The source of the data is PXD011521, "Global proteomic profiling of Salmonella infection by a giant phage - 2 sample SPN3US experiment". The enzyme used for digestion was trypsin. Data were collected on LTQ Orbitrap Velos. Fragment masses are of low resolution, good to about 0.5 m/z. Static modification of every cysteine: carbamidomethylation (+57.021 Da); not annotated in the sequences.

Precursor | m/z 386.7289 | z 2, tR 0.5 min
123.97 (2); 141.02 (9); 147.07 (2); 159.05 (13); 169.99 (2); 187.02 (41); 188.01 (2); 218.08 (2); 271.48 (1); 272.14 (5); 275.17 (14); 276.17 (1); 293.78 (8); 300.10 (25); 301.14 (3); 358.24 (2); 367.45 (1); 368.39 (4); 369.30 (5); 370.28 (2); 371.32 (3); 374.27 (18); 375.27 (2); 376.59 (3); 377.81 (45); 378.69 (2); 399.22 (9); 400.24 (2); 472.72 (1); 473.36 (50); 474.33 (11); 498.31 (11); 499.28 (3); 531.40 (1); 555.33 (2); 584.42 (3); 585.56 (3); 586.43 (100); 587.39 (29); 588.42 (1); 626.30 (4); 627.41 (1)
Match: GEIVVGAK [0.99]
Modifications: none
Molecular formula: C34H61N9O11
Calculated monoisotopic mass: 771.4491 Da
Precursor mass error: -7.5 ppm
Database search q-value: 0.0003
Measured neutral mass: 771.443 Da
Annotation:
123.97 (2) ?; 141.02 (9) ?; 147.07 (2) y(1); 159.05 (13) a(2); 169.99 (2) ?; 187.02 (41) b(2); 188.01 (2) ?; 218.08 (2) ?; 271.48 (1) ?; 272.14 (5) a(3); 275.17 (14) y(3); 276.17 (1) ?; 293.78 (8) y(6)(2+); 300.10 (25) b(3); 301.14 (3) ?; 358.24 (2) ?; 367.45 (1) ?; 368.39 (4) ?; 369.30 (5) ?; 370.28 (2) ?; 371.32 (3) a(4); 374.27 (18) y(4); 375.27 (2) y(4) M+1; 376.59 (3) ?; 377.81 (45) prec-H2O(2+); 378.69 (2) ?; 399.22 (9) b(4); 400.24 (2) b(4) M+1; 472.72 (1) ?; 473.36 (50) y(5); 474.33 (11) y(5) M+1; 498.31 (11) b(5); 499.28 (3) b(5) M+1; 531.40 (1) ?; 555.33 (2) b(6); 584.42 (3) ?; 585.56 (3) ?; 586.43 (100) y(6); 587.39 (29) y(6) M+1; 588.42 (1) ?; 626.30 (4) b(7); 627.41 (1) b(7) M+1